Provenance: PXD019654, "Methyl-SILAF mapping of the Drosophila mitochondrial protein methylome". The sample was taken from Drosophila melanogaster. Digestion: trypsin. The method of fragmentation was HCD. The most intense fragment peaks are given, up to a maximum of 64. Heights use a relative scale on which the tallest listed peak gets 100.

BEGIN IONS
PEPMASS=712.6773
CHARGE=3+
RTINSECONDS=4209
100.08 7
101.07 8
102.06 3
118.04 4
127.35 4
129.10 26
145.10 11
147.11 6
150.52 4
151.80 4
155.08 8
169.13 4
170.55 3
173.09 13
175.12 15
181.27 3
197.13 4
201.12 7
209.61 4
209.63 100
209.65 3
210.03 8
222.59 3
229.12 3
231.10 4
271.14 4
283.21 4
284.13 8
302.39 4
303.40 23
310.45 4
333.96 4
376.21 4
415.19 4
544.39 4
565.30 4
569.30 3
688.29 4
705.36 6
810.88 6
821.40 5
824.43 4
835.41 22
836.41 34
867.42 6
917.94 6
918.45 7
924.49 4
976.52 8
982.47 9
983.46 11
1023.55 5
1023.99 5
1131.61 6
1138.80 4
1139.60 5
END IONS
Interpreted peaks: 102.06 = imm E; 145.10 = a2; 155.08 = b2-H2O; 173.09 = b2; 175.12 = y1; 284.13 = b3-H2O; 544.39 = y4; 810.88 = y13^2; 867.42 = y14^2; 917.94 = y15^2; 918.45 = y15^2+i; 976.52 = y8; 982.47 = y16^2; 1023.99 = y17-H2O^2; 1139.60 = y9
Leading candidate: ATETLNDDHYGMEDIKKR
Estimated probability: 0.90
Modified residues: none; Formula: C89H142N26O33S; Calculated monoisotopic mass: 2134.9953 Da; Intensity explained: 23%; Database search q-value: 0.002; From protein: Lon protease homolog, mitochondrial (Lon, Q7KUT2); Protein positions: 524-541; Observed mass: 2135.010 Da